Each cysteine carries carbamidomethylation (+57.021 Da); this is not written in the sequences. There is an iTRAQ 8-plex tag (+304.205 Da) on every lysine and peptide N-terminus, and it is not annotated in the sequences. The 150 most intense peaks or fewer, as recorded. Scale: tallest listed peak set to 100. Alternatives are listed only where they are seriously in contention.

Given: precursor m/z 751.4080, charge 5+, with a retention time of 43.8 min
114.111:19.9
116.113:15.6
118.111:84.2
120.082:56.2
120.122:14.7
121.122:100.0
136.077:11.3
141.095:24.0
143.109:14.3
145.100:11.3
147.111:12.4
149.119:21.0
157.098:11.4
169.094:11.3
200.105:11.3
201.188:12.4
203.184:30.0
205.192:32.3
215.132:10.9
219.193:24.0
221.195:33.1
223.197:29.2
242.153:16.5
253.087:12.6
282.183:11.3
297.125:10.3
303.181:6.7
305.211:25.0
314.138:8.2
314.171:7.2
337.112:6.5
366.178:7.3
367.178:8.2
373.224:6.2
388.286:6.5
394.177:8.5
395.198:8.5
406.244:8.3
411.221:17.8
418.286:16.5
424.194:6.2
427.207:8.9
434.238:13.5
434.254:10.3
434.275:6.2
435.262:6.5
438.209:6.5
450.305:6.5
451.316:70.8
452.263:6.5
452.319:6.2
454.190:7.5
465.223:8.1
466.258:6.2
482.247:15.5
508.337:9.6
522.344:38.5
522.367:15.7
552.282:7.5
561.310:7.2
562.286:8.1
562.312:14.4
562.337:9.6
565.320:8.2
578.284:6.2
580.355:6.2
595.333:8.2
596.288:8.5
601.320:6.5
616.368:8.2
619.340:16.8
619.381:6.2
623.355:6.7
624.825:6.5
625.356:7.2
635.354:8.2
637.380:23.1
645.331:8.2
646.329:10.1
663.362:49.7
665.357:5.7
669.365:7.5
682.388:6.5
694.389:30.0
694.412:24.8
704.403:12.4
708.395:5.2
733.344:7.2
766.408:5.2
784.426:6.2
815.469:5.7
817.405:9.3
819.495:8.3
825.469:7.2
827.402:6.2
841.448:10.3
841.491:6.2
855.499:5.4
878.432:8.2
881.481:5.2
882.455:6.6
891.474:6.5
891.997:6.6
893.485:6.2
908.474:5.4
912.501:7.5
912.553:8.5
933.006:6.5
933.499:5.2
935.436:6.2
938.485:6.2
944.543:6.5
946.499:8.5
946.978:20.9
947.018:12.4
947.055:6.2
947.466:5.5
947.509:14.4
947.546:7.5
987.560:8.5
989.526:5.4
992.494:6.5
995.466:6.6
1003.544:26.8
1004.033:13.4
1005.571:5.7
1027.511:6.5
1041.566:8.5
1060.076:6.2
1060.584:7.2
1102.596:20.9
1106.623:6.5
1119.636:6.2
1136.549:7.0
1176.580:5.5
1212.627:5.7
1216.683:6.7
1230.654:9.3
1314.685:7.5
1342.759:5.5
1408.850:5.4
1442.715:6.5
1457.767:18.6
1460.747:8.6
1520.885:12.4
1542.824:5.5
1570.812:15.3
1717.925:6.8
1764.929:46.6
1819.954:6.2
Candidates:
  EQTPGKGTLEDQIIQANPALEAFGNAK: strong
Modified residues: only the fixed ones
Chemical formula: C144[13C]21H270N43[15N]3O52
Calculated monoisotopic mass: 3752.0513 Da
Intensity explained: 31%
Cleavages seen: 10 of 26
Observed mass: 3752.004 Da
Fragment assignments: 451.316: y1; 434.254: b1; 562.312: b2; 663.362: b3; 704.403: b8++; 1520.885: b9; 825.469: b10++; 1764.929: b11; 947.018: b12++; 1003.544: b13++; 646.329: b3-NH3; 616.368: b6-H2O++; 938.485: b12-NH3++; 282.183: int(PAL); 314.171: int(ALE); 411.221: int(PALE); 305.211: whole tag; 114.111: reporter; 116.113: reporter; 118.111: reporter; 120.122: reporter; 121.122: reporter; 435.262: b1 isotope; 452.319: y1 isotope

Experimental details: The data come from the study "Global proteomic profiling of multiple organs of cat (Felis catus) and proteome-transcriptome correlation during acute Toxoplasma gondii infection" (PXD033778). Sample source (organism): Felis catus. Recorded for this sample: time: 7 days post-infection. Proteolytic enzyme: trypsin. Spectra from TripleTOF 5600.